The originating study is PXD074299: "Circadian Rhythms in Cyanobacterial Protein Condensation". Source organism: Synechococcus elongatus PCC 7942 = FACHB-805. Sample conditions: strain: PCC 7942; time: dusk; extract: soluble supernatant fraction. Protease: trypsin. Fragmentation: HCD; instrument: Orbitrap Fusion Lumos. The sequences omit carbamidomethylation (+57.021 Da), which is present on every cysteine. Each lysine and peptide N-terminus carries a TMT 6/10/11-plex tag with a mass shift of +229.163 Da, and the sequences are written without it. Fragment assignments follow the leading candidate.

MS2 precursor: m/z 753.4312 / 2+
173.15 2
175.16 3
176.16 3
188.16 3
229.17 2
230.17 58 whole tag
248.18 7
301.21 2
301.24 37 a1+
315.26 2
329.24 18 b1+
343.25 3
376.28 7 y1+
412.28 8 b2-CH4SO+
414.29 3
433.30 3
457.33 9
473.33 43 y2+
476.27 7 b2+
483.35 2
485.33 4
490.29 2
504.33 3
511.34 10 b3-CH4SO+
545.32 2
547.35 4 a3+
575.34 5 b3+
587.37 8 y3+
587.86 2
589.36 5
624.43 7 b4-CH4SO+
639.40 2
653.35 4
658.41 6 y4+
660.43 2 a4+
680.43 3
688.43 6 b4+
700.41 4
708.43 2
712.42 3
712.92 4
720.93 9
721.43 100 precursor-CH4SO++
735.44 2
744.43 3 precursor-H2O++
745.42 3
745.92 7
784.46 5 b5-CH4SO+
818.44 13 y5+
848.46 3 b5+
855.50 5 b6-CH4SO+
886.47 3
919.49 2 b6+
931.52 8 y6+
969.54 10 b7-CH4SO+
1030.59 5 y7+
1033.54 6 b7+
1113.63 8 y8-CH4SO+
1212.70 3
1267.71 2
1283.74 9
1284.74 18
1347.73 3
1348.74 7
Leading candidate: VM(+15.99)VICANPK (99%)
Modifications: oxidation on M2
Calculated mass: 1504.8511 Da
Bonds covered: 8 of 8
Species: Synechococcus elongatus